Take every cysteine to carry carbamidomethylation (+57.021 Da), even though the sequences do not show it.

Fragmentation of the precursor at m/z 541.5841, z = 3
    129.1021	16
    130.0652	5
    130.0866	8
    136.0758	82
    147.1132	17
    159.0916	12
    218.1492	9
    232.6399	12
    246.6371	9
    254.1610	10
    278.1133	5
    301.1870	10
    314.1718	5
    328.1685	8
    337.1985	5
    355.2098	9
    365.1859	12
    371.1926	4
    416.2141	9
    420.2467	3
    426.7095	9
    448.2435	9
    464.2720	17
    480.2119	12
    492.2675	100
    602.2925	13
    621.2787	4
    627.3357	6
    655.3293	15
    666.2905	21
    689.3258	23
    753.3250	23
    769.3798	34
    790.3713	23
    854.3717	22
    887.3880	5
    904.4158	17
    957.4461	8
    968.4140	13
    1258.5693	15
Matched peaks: 147.1132 y(1) +K | 218.1492 y(2) +A | 365.1859 y(3) +M[+15.9949] | 480.2119 y(4) +D | 666.2905 y(5) +W | 753.3250 y(6) +S | 854.3717 y(7) +T | 968.4140 y(8) +N | 254.1610 b(2) +RP | 355.2098 b(3) +T | 492.2675 b(4) +H | 246.6371 b(4)²⁺ | 655.3293 b(5) +Y | 328.1685 b(5)²⁺ | 769.3798 b(6) +N | 957.4461 b(8) +TS | 1258.5693 b(10) +WD | 129.1021 y(1)-H2O | 130.0866 y(1)-NH3 | 301.1870 y(3)-CH4SO | 416.2141 y(4)-CH4SO | 602.2925 y(5)-CH4SO | 689.3258 y(6)-CH4SO | 790.3713 y(7)-CH4SO | 904.4158 y(8)-CH4SO | 337.1985 b(3)-H2O | 426.7095 b(7)-H2O²⁺ | 621.2787 b(10)-NH3²⁺ | 464.2720 a(4) | 627.3357 a(5) | 278.1133 int(YN) | 136.0758 Y immonium | 159.0916 W immonium
Top candidate: RPTHYNTSWDM[+15.9949]AK
Probability: 99%
Formula: C70H103N21O22S; Calculated monoisotopic mass: 1621.7307 Da; Precursor error: -0.2 ppm; Backbone bonds with an ion: 11 of 12; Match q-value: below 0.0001; Protein match: Alpha-mannosidase (SMACR_00353, A0A8S8ZHH8); Protein positions: 869-881; Protein's organism: Sordaria macrospora; Neutral mass: 1621.730 Da

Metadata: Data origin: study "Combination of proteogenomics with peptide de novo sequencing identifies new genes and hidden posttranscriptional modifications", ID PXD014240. Source organism: Sordaria macrospora. Conditions of this sample: strain: R19027 (wild type); genotype: wild type; genome: PRJNA391581; material: mycelium; time: 7 days; medium: BMM liquid medium; method: trypsin digestion, pH 8. The enzyme used for digestion was trypsin.